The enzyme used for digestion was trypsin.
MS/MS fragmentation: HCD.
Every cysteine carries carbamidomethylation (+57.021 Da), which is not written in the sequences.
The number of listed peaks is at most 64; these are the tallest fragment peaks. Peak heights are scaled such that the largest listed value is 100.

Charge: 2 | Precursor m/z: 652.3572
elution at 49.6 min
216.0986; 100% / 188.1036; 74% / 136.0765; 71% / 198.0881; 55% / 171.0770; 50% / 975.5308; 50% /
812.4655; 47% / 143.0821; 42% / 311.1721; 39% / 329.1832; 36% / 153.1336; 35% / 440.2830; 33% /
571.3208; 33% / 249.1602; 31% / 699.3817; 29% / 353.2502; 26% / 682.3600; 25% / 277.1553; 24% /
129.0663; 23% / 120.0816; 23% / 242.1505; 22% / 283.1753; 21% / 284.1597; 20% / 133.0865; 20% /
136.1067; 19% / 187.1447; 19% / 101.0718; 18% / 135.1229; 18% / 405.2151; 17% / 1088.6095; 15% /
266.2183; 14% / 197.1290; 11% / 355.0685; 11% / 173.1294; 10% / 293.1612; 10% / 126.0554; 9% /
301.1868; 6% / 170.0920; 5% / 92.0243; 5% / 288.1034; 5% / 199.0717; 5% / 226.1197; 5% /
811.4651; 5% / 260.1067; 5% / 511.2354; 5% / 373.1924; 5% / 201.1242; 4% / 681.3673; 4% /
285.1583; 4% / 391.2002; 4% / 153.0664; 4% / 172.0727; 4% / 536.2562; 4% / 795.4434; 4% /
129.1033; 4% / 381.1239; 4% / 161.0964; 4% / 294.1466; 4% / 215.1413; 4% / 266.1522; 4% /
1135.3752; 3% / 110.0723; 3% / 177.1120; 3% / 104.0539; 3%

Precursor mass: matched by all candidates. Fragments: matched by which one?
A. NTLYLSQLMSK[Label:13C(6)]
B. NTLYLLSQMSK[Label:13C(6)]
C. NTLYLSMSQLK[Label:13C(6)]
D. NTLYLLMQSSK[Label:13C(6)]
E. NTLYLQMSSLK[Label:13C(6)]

E

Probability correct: 99%
Fragment assignments: 101.0718 is imm(Q), 104.0539 is imm(M), 135.1229 is y1-H2O, 136.0765 is imm(Y), 136.1067 is y1-NH3, 153.1336 is y1, 173.1294 is int(SL-CO), 187.1447 is int(TL-CO), 188.1036 is a2, 197.1290 is int(TL-H2O), 198.0881 is b2-H2O, 199.0717 is b2-NH3, 201.1242 is int(SL), 215.1413 is int(TL), 216.0986 is b2, 242.1505 is int(LQ), 249.1602 is int(LY-CO), 260.1067 is int(QM), 266.2183 is y2, 277.1553 is int(LY), 301.1868 is a3, 311.1721 is b3-H2O, 329.1832 is b3, 353.2502 is y3, 373.1924 is int(LQM), 405.2151 is int(YLQ), 440.2830 is y4, 536.2562 is int(YLQM), 571.3208 is y5, 681.3673 is y6-H2O, 682.3600 is y6-NH3, 699.3817 is y6, 795.4434 is y7-NH3, 812.4655 is y7, 975.5308 is y8, 1088.6095 is y9